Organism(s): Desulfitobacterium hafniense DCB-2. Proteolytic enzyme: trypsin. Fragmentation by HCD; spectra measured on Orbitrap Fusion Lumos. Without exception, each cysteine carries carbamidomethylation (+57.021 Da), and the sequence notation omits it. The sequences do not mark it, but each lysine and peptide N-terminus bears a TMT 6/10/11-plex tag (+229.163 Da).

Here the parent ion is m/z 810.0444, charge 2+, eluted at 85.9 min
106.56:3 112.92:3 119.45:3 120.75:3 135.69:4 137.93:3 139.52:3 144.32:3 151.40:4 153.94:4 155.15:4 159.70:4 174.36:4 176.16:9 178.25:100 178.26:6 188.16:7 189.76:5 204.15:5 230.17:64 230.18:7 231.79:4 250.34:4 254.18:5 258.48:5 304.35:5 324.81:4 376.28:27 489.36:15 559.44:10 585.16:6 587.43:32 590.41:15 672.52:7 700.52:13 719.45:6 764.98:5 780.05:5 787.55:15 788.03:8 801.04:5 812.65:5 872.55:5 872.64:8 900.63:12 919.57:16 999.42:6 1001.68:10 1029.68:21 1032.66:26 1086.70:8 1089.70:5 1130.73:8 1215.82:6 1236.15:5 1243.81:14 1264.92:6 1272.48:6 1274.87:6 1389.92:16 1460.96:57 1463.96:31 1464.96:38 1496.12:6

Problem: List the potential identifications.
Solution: KLSLETLK
Estimated probability: 0.99

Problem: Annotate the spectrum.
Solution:
- 230.17: whole tag
- 587.43: b1
- 376.28: y1
- 1032.66: y7
- 1029.68: b5
- 919.57: y6
- 787.55: b3
- 489.36: y2
- 590.41: y3
- 1243.81: b7
- 700.52: b2
- 900.63: b4
- 1001.68: a5
- 559.44: a1
- 1130.73: b6
- 872.64: a4
- 672.52: a2
- 1215.82: a7
- 719.45: y4
- 801.04: p-H2O^2+

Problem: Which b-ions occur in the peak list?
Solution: b1, b2, b3, b4, b5, b6 and b7.

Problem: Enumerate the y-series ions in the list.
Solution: y1, y2, y3, y4, y6 and y7.

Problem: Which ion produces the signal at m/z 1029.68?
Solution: What appears at m/z 1029.68 is b5, namely the first 5 residues (KLSLE), charge 1+.